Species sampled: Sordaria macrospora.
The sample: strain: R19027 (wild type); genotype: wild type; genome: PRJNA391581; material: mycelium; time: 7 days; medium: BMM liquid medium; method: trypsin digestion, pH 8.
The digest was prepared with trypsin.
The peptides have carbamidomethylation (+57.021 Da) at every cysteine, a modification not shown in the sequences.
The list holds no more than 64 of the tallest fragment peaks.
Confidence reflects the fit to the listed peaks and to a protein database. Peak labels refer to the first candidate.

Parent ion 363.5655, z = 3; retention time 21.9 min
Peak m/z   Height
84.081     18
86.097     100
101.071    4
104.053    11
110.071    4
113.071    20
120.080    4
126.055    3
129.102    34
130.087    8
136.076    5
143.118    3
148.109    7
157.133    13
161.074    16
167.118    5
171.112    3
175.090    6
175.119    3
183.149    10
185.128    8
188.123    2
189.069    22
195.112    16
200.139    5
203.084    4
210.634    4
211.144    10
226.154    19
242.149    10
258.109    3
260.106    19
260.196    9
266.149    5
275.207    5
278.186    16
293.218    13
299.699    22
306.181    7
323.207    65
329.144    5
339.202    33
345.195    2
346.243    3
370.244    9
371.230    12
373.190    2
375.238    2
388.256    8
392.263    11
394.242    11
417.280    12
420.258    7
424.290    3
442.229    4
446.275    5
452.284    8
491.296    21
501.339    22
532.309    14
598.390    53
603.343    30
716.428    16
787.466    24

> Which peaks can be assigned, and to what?
K-17 immonium 84.081; L/I immonium 86.097; Q immonium 101.071; y1-18 129.102; y1-17 130.087; internal-PP-28 167.118; internal-PL-28 183.149; internal-PP 195.112; b4(2+) 210.634; internal-PL 211.144; b2 226.154; internal-LQ 242.149; y2 260.196; internal-PPA 266.149; y5(2+) 299.699; b3-17 306.181; b3 323.207; internal-PLQ 339.202; y3-18 370.244; y3-17 371.230; y3 388.256; a4 392.263; b4 420.258; internal-PLQL 452.284; b5 491.296; y4 501.339; y5 598.390

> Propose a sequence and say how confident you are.
KPPPAPLQLK [99%]

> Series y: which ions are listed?
y2, y3, y4 and y5.